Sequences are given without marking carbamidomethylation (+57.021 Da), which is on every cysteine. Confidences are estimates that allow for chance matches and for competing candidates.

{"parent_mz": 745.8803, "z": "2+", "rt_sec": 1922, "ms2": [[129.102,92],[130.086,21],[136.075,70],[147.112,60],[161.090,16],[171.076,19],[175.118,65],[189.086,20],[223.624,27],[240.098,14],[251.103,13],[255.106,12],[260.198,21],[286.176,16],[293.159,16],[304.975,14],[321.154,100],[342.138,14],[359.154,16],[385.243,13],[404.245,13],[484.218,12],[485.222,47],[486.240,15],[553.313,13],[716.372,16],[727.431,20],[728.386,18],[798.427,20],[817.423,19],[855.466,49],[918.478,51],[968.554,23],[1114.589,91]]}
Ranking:
- STSTPVTTYHLQR (confidence 99%)
Molecular formula: C64H103N19O22; Precursor mass error: -4.3 ppm; Matched intensity: 38%; Cleavages seen: 7 of 12; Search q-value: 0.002; Observed mass: 1489.746 Da; Residues the ladder does not order: S1-T2, S3-T4, P5-V6, H10-Q12
Interpreted peaks:
175.118	y1
553.313	y4
716.372	y5
817.423	y6
918.478	y7
1114.589	y9
189.086	b2
171.076	b2-H2O
359.154	b4-H2O
161.090	a2
136.075	immonium Y

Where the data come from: The sample is from Mus musculus. Experimental condition: material: male germ cells; fraction: fraction 4. The proteins underwent trypsin digestion. Spectra from Q Exactive HF, fragmentation method HCD.